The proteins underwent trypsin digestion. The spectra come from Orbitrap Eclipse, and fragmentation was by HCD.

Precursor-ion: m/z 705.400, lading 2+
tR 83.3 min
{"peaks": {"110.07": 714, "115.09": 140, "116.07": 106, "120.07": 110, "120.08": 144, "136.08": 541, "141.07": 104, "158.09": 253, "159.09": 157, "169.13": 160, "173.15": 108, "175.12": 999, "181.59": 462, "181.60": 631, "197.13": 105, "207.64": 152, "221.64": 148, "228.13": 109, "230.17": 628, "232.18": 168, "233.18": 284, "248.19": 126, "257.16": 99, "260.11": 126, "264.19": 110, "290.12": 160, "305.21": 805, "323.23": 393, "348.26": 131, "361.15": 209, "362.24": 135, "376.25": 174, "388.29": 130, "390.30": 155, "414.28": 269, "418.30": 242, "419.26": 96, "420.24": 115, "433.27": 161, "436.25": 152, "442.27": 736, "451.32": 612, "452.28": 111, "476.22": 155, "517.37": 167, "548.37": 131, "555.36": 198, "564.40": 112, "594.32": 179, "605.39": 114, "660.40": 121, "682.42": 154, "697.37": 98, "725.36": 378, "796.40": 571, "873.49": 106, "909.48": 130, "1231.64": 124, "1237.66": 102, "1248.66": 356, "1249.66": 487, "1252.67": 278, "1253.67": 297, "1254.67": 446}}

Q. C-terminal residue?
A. That is arginine (R).

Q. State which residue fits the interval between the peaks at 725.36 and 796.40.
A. The match is alanine (A): gap 71.04, residue mass 71.04.

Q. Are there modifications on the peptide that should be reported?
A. Yes (a TMTpro tag on the N-terminus).

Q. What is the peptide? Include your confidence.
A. (+304.21)-MTGMALQVVR
Probability: 99%

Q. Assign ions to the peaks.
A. 175.12 = y1 +R, 873.49 = y8, 436.25 = b1 +(+304.21)-M, 594.32 = b3 +TG, 725.36 = b4 +M, 796.40 = b5 +A, 909.48 = b6 +L, 158.09 = y1-NH3, 257.16 = y2-NH3, 697.37 = a4, 305.21 = whole tag

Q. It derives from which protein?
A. Mitochondrial dicarboxylate carrier (Slc25a10, Q9QZD8), residues 43 to 52.

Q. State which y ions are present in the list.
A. y1 and y8.